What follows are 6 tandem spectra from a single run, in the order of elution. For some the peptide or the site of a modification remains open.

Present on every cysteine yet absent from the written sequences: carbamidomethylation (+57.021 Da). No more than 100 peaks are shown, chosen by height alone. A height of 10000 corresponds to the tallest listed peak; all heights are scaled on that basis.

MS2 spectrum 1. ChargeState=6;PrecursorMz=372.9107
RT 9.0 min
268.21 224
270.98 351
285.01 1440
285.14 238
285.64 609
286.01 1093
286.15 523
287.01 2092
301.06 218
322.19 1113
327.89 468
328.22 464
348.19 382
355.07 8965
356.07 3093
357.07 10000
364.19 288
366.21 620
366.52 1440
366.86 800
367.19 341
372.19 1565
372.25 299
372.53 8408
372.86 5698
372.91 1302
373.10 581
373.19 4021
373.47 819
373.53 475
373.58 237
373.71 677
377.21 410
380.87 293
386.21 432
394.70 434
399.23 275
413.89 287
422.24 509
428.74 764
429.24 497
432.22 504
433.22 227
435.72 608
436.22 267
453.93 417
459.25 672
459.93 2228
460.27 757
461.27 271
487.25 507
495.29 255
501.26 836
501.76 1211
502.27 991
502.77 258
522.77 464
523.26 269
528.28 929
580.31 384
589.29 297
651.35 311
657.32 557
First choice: no reliable match

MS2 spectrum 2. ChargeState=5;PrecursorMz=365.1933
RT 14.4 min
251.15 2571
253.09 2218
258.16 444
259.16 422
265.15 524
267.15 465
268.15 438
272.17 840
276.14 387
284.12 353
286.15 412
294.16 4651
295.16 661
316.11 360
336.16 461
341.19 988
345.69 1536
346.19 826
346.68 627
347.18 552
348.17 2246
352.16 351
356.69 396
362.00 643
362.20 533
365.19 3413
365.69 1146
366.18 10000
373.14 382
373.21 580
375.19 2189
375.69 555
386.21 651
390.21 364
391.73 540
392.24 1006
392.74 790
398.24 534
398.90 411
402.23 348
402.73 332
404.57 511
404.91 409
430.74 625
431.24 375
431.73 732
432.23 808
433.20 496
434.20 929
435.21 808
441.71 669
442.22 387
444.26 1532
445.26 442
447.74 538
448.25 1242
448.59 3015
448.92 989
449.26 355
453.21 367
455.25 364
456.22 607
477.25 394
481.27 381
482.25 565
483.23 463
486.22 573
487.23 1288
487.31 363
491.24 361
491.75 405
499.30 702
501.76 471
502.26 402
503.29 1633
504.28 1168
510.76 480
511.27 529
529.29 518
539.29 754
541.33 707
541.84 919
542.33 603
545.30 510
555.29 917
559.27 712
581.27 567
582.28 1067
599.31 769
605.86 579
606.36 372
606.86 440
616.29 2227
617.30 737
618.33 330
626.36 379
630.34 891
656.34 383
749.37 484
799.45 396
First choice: none found

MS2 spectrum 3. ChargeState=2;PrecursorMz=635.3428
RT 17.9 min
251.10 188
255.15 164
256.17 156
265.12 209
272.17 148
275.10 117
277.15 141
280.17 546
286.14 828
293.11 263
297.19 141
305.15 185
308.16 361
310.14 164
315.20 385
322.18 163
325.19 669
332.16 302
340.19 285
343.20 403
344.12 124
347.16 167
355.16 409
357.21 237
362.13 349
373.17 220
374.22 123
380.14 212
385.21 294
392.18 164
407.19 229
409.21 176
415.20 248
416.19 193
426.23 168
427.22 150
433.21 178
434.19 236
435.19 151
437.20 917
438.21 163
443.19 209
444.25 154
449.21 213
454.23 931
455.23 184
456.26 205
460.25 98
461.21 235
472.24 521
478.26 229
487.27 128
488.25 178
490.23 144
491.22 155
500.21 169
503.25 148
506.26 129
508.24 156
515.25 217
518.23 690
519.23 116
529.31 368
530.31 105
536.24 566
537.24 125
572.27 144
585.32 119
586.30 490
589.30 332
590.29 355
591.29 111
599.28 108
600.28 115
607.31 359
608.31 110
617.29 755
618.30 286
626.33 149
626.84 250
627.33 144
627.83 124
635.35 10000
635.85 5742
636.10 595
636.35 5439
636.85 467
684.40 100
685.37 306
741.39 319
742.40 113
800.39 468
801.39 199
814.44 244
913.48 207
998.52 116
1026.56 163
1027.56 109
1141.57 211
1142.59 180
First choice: KDLIDVPDQAR, probability 0.90
Marked peaks: 374.22 (y3) | 586.30 (y5) | 685.37 (y6) | 800.39 (y7) | 913.48 (y8) | 1026.56 (y9) | 1141.57 (y10) | 357.21 (b3) | 585.32 (b5) | 684.40 (b6) | 392.18 (y7-NH3^2+) | 340.19 (b3-NH3) | 626.84 (precursor-NH3^2+) | 627.33 (precursor-NH3^2+ iso1) | 627.83 (precursor-NH3^2+ iso2) | 1027.56 (y9 iso1)

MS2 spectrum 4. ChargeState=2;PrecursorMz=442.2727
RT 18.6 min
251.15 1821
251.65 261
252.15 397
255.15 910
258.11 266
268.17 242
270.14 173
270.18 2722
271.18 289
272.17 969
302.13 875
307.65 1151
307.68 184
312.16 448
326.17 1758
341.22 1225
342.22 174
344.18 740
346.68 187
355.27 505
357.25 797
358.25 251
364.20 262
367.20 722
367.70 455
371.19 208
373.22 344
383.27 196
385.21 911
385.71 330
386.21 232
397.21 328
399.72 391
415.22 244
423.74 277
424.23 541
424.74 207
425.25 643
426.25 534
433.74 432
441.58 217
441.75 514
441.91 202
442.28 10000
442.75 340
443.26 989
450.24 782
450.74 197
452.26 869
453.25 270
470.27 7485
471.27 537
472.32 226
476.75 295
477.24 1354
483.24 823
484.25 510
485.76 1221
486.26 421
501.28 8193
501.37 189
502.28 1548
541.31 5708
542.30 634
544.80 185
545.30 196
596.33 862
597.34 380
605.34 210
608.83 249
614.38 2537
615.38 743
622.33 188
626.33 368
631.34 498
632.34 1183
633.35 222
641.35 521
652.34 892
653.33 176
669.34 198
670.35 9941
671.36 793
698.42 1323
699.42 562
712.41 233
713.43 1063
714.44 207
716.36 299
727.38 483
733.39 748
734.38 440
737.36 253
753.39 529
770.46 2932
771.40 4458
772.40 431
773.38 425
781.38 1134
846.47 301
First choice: LGVLPQTR, probability 0.55; or something else, probability 0.45
Marked peaks: 501.28 (y4) | 251.15 (y4^2+) | 307.68 (y5^2+) | 713.43 (y6) | 770.46 (y7) | 270.18 (b3) | 383.27 (b4) | 355.27 (a4) | 251.65 (y4^2+ iso1) | 271.18 (b3 iso1) | 502.28 (y4 iso1) | 714.44 (y6 iso1)
Likely co-fragmented peptide: LMQSSGAEIIHLGHNR (4+, m/z 441.48): 483.24 (y4) | 596.33 (y5) | 733.39 (y6) | 846.47 (y7)

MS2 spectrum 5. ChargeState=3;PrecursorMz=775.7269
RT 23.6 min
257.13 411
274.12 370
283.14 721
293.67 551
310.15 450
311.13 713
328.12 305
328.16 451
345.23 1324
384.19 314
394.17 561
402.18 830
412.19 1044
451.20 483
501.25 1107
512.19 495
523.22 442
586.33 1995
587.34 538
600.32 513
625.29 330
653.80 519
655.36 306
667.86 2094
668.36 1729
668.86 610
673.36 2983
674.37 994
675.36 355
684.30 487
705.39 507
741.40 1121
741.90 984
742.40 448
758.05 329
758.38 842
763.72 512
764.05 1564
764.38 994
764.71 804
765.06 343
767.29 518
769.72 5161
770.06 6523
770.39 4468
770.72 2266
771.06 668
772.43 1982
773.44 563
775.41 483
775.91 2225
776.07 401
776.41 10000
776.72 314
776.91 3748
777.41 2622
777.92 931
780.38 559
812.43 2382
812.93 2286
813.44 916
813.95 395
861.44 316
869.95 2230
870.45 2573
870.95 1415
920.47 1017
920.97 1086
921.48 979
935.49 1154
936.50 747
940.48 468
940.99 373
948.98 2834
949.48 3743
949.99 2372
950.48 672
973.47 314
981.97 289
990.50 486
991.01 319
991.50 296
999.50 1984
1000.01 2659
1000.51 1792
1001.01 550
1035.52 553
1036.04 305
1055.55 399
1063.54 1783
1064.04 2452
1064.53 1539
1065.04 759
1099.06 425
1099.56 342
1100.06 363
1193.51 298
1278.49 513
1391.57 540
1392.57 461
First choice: unidentified

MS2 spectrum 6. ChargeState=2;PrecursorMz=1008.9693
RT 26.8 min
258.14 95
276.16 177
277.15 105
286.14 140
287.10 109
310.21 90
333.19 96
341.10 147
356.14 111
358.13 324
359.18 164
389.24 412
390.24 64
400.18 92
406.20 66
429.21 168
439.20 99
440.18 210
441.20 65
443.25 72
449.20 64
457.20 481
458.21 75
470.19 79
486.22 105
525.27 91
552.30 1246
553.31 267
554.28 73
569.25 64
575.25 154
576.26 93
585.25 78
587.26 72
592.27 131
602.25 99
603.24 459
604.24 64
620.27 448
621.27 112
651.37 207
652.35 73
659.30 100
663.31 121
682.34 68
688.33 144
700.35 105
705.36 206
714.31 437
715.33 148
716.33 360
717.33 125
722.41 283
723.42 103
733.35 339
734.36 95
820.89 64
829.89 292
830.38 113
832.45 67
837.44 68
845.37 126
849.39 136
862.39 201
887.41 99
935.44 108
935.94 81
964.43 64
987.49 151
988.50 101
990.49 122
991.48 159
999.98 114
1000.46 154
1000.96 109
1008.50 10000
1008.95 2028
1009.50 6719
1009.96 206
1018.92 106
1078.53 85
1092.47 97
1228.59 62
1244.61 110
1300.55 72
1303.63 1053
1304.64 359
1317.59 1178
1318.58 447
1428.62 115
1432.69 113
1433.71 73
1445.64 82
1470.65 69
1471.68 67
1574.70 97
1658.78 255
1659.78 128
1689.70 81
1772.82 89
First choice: FPNPEEPGAMDLATATAER, probability 0.95
Marked peaks: 832.45 (y8) | 1078.53 (y10) | 1303.63 (y13) | 1432.69 (y14) | 1658.78 (y16) | 829.89 (y16^2+) | 1772.82 (y17) | 935.44 (y18^2+) | 359.18 (b3) | 714.31 (b6) | 1470.65 (b14) | 820.89 (y16-H2O^2+) | 439.20 (b4-NH3) | 999.98 (precursor-H2O^2+) | 1000.46 (precursor-NH3^2+) | 356.14 (int. PEE) | 470.19 (int. NPEE) | 935.94 (y18^2+ iso1) | 1000.96 (precursor-NH3^2+ iso1) | 1304.64 (y13 iso1) | 1659.78 (y16 iso1)
Likely co-fragmented peptide: LTLDEQPQQDWSNEWK (2+, m/z 1008.97): 333.19 (y2) | 443.25 (b4) | 663.31 (y5) | 700.35 (b6) | 849.39 (y6) | 1092.47 (y8) | 1317.59 (y10) | 1445.64 (y11) | 1574.70 (y12)

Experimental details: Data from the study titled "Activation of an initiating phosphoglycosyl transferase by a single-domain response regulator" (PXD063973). The sample analysed here came from Myxococcus xanthus DK 1622. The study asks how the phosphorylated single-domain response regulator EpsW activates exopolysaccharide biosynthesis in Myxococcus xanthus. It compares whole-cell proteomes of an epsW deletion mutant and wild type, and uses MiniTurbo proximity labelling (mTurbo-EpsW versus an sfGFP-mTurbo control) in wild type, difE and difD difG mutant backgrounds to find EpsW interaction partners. Recorded for this sample: strain: DK1622 background; material: cells. The protein sample was treated with trypsin for digestion. Instrument: Orbitrap Exploris 480; fragmentation: HCD.